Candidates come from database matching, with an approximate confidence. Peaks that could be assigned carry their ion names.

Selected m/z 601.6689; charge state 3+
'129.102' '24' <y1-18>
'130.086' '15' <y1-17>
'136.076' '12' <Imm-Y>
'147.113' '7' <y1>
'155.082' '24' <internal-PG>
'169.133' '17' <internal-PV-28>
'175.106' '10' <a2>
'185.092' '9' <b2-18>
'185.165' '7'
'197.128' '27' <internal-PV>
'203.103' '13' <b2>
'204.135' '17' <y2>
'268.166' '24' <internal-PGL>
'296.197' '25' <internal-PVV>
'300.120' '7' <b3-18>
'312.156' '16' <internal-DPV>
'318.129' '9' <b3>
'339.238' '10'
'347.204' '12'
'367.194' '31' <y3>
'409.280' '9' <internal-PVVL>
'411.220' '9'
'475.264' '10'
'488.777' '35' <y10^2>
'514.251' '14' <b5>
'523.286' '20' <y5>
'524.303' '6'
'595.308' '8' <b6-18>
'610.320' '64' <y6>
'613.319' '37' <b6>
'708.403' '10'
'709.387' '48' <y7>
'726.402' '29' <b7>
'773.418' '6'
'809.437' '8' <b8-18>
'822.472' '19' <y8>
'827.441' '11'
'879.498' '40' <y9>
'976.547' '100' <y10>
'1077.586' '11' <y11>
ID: TTDPVVLTPGLVSGVYGK
Assignment confidence: very high, 99%
Chemical formula: C82H135N19O26 | Bonds covered: 14 of 17 | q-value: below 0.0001 | Species: Sordaria macrospora | Neutral mass: 1801.985 Da

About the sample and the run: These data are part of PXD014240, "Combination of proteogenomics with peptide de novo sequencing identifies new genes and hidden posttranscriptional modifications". The sample was sourced from Sordaria macrospora. Sample details: strain: R19027 (wild type); genotype: wild type; genome: PRJNA391581; material: mycelium; time: 7 days; medium: BMM liquid medium; method: trypsin digestion, pH 8. Proteolytic enzyme: trypsin.